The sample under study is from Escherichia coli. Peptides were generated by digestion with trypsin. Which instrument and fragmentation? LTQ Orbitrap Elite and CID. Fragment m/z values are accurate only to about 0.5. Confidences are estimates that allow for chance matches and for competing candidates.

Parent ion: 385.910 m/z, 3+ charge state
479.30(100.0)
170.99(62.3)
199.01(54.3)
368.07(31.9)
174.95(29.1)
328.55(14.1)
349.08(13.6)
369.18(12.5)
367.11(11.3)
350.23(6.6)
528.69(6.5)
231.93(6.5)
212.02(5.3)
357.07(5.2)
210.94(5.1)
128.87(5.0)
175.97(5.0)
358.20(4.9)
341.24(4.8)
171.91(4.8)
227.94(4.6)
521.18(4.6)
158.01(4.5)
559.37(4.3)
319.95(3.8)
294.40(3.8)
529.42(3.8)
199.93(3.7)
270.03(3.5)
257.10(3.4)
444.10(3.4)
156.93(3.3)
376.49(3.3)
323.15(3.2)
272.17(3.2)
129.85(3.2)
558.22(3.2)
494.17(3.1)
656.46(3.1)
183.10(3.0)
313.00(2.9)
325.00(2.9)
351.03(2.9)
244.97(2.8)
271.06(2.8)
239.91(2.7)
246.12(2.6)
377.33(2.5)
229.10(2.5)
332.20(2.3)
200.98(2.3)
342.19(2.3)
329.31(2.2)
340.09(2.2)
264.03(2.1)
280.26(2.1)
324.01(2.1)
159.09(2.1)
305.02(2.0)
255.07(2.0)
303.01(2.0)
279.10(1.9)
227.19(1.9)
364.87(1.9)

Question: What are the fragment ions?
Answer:
y9^2 479.30
b2 +VV 199.01
b4 +AA 341.24
a2 170.99

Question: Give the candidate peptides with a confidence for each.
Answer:
* VVAAVEAQLKK (98%)

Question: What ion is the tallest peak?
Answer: m/z 479.30 corresponds to y9^2, i.e. the last 9 residues (AAVEAQLKK), charge 2+.

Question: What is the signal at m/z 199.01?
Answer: Peak at m/z 199.01, assigned b2: the first 2 residues (VV), charge 1+.